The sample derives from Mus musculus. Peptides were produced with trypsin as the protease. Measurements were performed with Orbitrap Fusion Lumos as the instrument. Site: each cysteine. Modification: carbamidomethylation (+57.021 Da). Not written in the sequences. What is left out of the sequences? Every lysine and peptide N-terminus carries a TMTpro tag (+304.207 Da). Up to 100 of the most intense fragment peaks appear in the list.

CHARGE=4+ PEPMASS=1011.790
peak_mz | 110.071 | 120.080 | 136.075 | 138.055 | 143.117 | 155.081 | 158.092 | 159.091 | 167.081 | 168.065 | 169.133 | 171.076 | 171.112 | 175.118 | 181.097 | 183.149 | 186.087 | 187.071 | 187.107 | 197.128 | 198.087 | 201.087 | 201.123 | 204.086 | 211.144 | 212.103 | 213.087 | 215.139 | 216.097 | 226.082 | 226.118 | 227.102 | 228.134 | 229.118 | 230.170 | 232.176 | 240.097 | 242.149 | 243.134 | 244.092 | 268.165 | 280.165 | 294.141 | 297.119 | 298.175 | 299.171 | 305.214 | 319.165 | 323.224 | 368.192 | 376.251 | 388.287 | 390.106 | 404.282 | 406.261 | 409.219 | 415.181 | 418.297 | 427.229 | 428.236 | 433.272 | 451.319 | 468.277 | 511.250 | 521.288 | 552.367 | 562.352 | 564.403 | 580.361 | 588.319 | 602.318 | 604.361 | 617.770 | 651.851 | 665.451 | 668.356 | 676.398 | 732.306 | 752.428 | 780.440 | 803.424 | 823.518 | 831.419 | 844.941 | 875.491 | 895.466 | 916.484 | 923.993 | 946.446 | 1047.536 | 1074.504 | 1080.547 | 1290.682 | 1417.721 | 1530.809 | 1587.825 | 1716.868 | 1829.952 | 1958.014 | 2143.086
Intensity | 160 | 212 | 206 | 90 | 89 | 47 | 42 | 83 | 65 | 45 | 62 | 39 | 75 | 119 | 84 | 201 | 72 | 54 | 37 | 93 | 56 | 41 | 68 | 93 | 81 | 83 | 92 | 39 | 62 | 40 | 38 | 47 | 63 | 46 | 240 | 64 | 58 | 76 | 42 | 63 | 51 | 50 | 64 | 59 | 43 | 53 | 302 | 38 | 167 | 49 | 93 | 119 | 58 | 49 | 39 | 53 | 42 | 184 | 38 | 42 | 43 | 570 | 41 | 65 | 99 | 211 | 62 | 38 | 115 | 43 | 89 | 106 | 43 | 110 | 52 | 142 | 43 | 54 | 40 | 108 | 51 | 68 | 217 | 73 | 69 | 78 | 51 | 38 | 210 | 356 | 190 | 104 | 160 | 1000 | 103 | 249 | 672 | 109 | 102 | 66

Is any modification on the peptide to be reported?
Yep: deamidation on N5.

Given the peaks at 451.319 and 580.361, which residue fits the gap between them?
The observed gap, 129.042, agrees with the residue mass of glutamate (E), 129.043.

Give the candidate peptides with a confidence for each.
ALDRN[+0.9840]GDGVVDIGELQQGLQSLGIPLGQDAEEK (prob. 0.98)

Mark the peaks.
143.117 is int(IG-28) | 158.092 is int(QG-28) | 171.112 is int(IG) | 183.149 is int(IP-28) | 186.087 is int(QG) | 187.071 is int(GE) | 198.087 is int(QS-18) | 201.087 is int(AE) | 201.123 is int(SL) | 211.144 is int(IP) | 215.139 is int(EL-28) | 216.097 is int(QS) | 229.118 is int(LD) | 242.149 is int(LQ) | 243.134 is int(EL) | 244.092 is int(QD) | 268.165 is int(GIP) | 299.171 is int(QGL) | 305.214 is whole tag | 376.251 is b1 | 415.181 is int(DIGE) | 427.229 is int(LQQG) | 451.319 is y1 | 511.250 is int(PLGQD) | 562.352 is y2-18 | 580.361 is y2 | 588.319 is y8-18^2 | 602.318 is b9^2 | 604.361 is b3 | 651.851 is b10^2 | 780.440 is y4 | 875.491 is b5 | 895.466 is y5 | 1047.536 is b7 | 1080.547 is y7 | 1290.682 is y9 | 1417.721 is b11 | 1530.809 is b12 | 1587.825 is b13 | 1716.868 is b14 | 1829.952 is b15 | 1958.014 is b16 | 2143.086 is b18

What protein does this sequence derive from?
Mitochondrial adenyl nucleotide antiporter SLC25A24 (Slc25a24, Q8BMD8), residues 30 to 62.

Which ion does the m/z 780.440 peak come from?
The ion at m/z 780.440 is y4, corresponding to the last 4 residues (AEEK), charge 1+.